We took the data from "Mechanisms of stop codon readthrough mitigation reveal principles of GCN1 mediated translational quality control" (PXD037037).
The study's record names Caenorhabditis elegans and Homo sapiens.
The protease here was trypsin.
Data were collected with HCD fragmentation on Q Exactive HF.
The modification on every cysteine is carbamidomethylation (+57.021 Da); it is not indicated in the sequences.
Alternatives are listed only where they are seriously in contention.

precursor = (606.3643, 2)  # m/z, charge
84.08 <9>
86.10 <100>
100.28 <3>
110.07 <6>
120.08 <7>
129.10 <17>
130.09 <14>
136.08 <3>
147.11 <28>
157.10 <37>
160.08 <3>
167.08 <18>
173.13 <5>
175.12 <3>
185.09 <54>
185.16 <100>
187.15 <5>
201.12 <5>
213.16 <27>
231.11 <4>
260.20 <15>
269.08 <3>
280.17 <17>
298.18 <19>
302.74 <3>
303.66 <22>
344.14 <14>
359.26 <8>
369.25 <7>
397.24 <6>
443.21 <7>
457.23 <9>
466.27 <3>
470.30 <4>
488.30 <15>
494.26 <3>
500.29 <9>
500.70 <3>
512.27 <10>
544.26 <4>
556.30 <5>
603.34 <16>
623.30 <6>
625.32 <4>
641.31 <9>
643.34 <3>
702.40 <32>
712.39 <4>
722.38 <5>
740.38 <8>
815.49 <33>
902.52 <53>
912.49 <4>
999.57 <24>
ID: VLPSIVN(+0.98)EVLK [very high, 99%]
Formula: C56H98N12O17; Calculated monoisotopic mass: 1210.7173 Da; Backbone bonds with an ion: 9 of 10; From protein: Prohibitin-2 (PHB2, Q99623); Location: 132-142; Protein's organism: Homo sapiens; Stretches of unproven order: V1-L2
What each peak is:
- immonium K-NH3, 84.08
- immonium L/I, 86.10
- y1-H2O, 129.10
- y1-NH3, 130.09
- y1, 147.11
- internal-PS-CO, 157.10
- internal-PS-H2O, 167.08
- internal-SI-CO, 173.13
- internal-PS, 185.09
- a2, 185.16
- internal-SI, 201.12
- b2, 213.16
- y2, 260.20
- internal-LPS-H2O, 280.17
- internal-LPS, 298.18
- internal-VN(+0.98)E, 344.14
- y3, 359.26
- a4, 369.25
- b4, 397.24
- internal-VN(+0.98)EV, 443.21
- internal-IVN(+0.98)E, 457.23
- y4-H2O, 470.30
- y4, 488.30
- y9^2, 500.29
- internal-PSIVN(+0.98), 512.27
- y5, 603.34
- internal-PSIVN(+0.98)E, 641.31
- y6, 702.40
- y7, 815.49
- y8, 902.52
- y9, 999.57